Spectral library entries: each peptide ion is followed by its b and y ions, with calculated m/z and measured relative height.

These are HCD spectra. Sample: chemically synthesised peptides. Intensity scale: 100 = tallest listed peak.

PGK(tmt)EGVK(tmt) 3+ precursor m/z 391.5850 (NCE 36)
(155.08 21) [b2] / (256.67 25) [b3^2] / (321.19 7) [b4^2] / (349.71 4) [b5^2] / (376.28 57) [y1] /
(399.24 1) [b6^2] / (475.34 16) [y2] / (509.84 21) [y5^2] / (512.34 5) [b3] / (532.37 38) [y3] /
(538.35 100) [y6^2] / (641.38 1) [b4] / (661.41 14) [y4] / (698.40 2) [b5]

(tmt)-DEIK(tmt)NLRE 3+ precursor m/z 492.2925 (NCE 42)
(148.06 9) [y1] / (304.16 9) [y2] / (345.20 47) [b1] / (417.25 10) [y3] / (444.78 6) [y5^2] /
(472.79 90) [b4^2] / (474.24 77) [b2] / (501.32 40) [y6^2] / (529.82 100) [b5^2] / (531.29 11) [y4] /
(565.84 39) [y7^2] / (586.36 33) [b6^2] / (587.32 32) [b3]

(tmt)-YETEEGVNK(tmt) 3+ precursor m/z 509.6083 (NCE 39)
(376.28 41) [y1] / (490.32 100) [y2] / (522.28 49) [b2] / (589.39 7) [y3] / (623.32 19) [b3] /
(646.41 31) [y4] / (752.37 13) [b4] / (775.45 7) [y5] / (881.41 5) [b5] / (938.43 11) [b6]

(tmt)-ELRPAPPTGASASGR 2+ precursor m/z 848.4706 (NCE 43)
(175.12 70) [y1] / (232.14 14) [y2] / (319.17 12) [y3] / (359.21 100) [b1] / (390.21 11) [y4] /
(450.73 22) [y10^2] / (472.30 36) [b2] / (477.24 10) [y5] / (548.28 7) [y6] / (574.83 15) [b9^2] /
(605.30 16) [y7] / (610.35 24) [b10^2] / (628.40 35) [b3] / (653.87 31) [b11^2] / (669.37 40) [y14^2] /
(689.39 11) [b12^2] / (732.90 7) [b13^2] / (761.41 10) [b14^2] / (796.49 9) [b5] / (803.40 23) [y9] /
(900.45 45) [y10] / (1068.54 91) [y12]

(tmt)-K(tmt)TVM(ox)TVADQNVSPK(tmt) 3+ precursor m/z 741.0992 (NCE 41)
(237.17 4) [y2^2] / (280.68 1) [y3^2] / (294.22 3) [b1^2] / (344.74 8) [b2^2] / (376.28 39) [y1] /
(394.28 17) [b3^2] / (467.79 17) [b4^2] / (473.33 100) [y2] / (518.32 21) [b5^2] / (560.36 51) [y3] /
(567.85 10) [b6^2] / (587.43 11) [b1] / (603.37 5) [b7^2] / (659.43 15) [y4] / (660.88 18) [b8^2] /
(688.48 8) [b2] / (724.91 5) [b9^2] / (773.47 12) [y5] / (781.93 4) [b10^2] / (787.54 10) [b3] /
(901.53 7) [y6] / (934.58 3) [b4] / (1016.56 5) [y7] / (1035.63 3) [b5] / (1087.59 5) [y8] /
(1134.70 2) [b6] / (1186.66 3) [y9] / (1320.76 3) [b8]

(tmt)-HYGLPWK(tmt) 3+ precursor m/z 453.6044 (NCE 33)
(184.12 2) [b1^2] / (265.65 14) [b2^2] / (281.68 2) [y2^2] / (294.16 69) [b3^2] / (330.21 100) [y3^2] /
(350.70 7) [b4^2] / (367.23 46) [b1] / (376.28 85) [y1] / (530.29 12) [b2] / (562.36 81) [y2] /
(587.31 81) [b3] / (659.41 55) [y3] / (700.40 33) [b4]

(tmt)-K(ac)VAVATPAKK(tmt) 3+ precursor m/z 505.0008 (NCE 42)
(200.64 3) [b1^2] / (250.18 8) [b2^2] / (252.69 9) [y2^2] / (285.69 21) [b3^2] / (288.21 16) [y3^2] /
(335.23 3) [b4^2] / (336.73 28) [y4^2] / (370.75 1) [b5^2] / (376.28 100) [y1] / (387.26 3) [y5^2] /
(400.28 46) [b1] / (499.34 60) [b2] / (504.37 52) [y2] / (505.32 34) [b8^2] / (570.38 97) [b3] /
(575.41 40) [y3] / (669.45 53) [b4] / (672.46 47) [y4] / (740.49 30) [b5] / (773.51 4) [y5] /
(841.53 5) [b6] / (844.55 2) [y6]

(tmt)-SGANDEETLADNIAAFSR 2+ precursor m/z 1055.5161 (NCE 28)
(175.12 12) [y1] / (262.15 9) [y2] / (317.20 15) [b1] / (374.22 6) [b2] / (409.22 8) [y3] /
(445.26 12) [b3] / (480.26 11) [y4] / (551.29 10) [y5] / (559.30 12) [b4] / (664.38 5) [y6] /
(674.33 72) [b5] / (778.42 100) [y7] / (803.37 15) [b6] / (893.45 11) [y8] / (932.42 19) [b7] /
(964.48 18) [y9] / (1077.57 7) [y10] / (1146.55 18) [b9] / (1178.62 16) [y11] / (1217.58 11) [b10] /
(1307.66 10) [y12] / (1332.61 51) [b11] / (1436.70 31) [y13] / (1446.65 5) [b12] / (1551.73 3) [y14] /
(1559.74 5) [b13] / (1630.78 5) [b14] / (1665.77 6) [y15] / (1701.81 2) [b15] / (1793.83 4) [y17]

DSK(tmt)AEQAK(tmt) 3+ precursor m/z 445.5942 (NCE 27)
(316.18 9) [b4^2] / (376.28 62) [y1] / (380.71 10) [b5^2] / (447.31 100) [y2] / (560.32 72) [b3] /
(575.37 82) [y3] / (631.36 35) [b4] / (704.41 23) [y4] / (760.40 23) [b5]

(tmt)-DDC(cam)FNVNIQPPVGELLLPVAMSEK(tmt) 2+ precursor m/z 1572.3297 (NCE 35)
(345.20 7) [b1] / (376.28 21) [y1] / (460.22 25) [b2] / (505.32 8) [y2] / (592.35 17) [y3] /
(620.25 11) [b3] / (723.39 11) [y4] / (767.32 11) [b4] / (794.43 20) [y5] / (881.37 41) [b5] /
(893.50 2) [y6] / (905.02 11) [y15^2] / (980.43 36) [b6] / (990.55 100) [y7] / (1094.48 53) [b7] /
(1103.63 19) [y8] / (1207.56 39) [b8] / (1216.72 7) [y9] / (1329.80 5) [y10] / (1335.62 58) [b9] /
(1432.67 2) [b10] / (1458.84 1) [y11] / (1515.87 7) [y12] / (1711.99 4) [y14] / (1809.04 24) [y15] /
(1937.10 1) [y16]

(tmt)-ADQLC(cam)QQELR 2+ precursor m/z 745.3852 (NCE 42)
(175.12 80) [y1] / (288.20 65) [y2] / (301.21 24) [b1] / (416.23 100) [b2] / (417.25 15) [y3] /
(544.29 92) [b3] / (545.30 21) [y4] / (657.38 67) [b4] / (673.36 9) [y5] / (817.41 34) [b5] /
(833.39 17) [y6] / (945.47 20) [b6] / (946.48 17) [y7] / (1073.52 11) [b7] / (1074.54 56) [y8] /
(1189.56 12) [y9] / (1202.57 8) [b8]

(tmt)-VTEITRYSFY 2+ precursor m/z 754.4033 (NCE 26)
(182.08 10) [y1] / (329.15 11) [y2] / (329.24 33) [b1] / (430.29 11) [b2] / (465.28 16) [b6^2] /
(559.33 12) [b3] / (590.33 15) [b8^2] / (663.87 100) [b9^2] / (672.41 24) [b4] / (773.46 10) [b5] /
(836.39 6) [y6] / (949.48 15) [y7] / (1078.52 10) [y8] / (1179.57 53) [y9]

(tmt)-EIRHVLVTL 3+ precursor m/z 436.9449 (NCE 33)
(132.10 18) [y1] / (233.15 20) [y2] / (314.70 2) [b3^2] / (359.21 2) [b1] / (383.23 13) [b4^2] /
(419.27 5) [y7^2] / (432.77 44) [b5^2] / (475.81 12) [y8^2] / (489.31 100) [b6^2] / (538.84 50) [b7^2] /
(589.37 10) [b8^2] / (628.40 1) [b3] / (977.61 1) [b6]

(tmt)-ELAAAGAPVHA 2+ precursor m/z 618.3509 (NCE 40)
(227.11 100) [y2] / (326.18 3) [y3] / (359.21 26) [b1] / (423.24 10) [y4] / (472.30 24) [b2] /
(494.27 1) [y5] / (543.33 39) [b3] / (614.37 48) [b4] / (685.41 28) [b5] / (742.43 78) [b6] /
(813.47 77) [b7] / (910.52 6) [b8] / (1009.59 5) [b9]